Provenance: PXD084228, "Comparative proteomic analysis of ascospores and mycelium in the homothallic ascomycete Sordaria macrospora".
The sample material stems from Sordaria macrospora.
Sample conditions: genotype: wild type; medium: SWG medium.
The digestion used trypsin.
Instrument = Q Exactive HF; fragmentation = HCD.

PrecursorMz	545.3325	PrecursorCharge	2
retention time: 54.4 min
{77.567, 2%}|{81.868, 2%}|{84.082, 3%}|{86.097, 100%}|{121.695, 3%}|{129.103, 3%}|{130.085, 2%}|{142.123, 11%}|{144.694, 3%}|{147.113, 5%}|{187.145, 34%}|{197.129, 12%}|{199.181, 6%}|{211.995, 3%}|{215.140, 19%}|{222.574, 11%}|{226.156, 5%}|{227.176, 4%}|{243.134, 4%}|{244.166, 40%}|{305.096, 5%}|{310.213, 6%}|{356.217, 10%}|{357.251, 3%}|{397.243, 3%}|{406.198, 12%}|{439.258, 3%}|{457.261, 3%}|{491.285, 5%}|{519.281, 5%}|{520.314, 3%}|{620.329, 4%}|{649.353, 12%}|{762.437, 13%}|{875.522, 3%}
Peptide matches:
* ITIIEYLPK: confident
Elemental formula: C53H88N10O14
Calculated monoisotopic mass: 1088.6481 Da
Error: +2.1 ppm
Backbone bonds with an ion: 7 of 8
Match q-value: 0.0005
From protein: Pre-mRNA-splicing factor RSE1 (SMACR_08834, A0A8S8Z9V9)
Protein positions: 93-101
Species: Sordaria macrospora
Observed mass: 1088.650 Da
Fragment matches: y1 +K 147.113; y2 +P 244.166; y3 +L 357.251; y4 +Y 520.314; y5 +E 649.353; y6 +I 762.437; y7 +I 875.522; b2 +IT 215.140; y1-H2O 129.103; y1-NH3 130.085; y2-H2O 226.156; b2-H2O 197.129; b3-H2O 310.213; a2 187.145; II-CO internal 199.181; II internal 227.176; IE internal 243.134; IIE internal 356.217; IEY internal 406.198; IIEY internal 519.281; K-NH3 immonium 84.082; L/I immonium 86.097